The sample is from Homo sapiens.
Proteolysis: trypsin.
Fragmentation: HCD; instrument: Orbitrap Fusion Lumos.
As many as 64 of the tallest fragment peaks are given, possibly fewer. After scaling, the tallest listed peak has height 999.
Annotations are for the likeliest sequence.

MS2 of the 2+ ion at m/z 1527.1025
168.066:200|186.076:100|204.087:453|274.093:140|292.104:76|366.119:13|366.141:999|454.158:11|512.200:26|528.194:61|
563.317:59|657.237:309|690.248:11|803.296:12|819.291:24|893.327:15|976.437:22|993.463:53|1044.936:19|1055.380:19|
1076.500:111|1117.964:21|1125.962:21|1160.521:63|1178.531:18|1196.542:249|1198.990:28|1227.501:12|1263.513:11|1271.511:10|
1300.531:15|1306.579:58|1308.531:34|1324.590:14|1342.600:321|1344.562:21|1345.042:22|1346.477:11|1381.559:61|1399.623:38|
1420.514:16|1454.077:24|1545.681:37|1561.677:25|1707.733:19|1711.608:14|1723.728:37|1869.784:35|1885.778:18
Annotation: no assignments
Candidate: no reliable match
Neutral mass: 3052.190 Da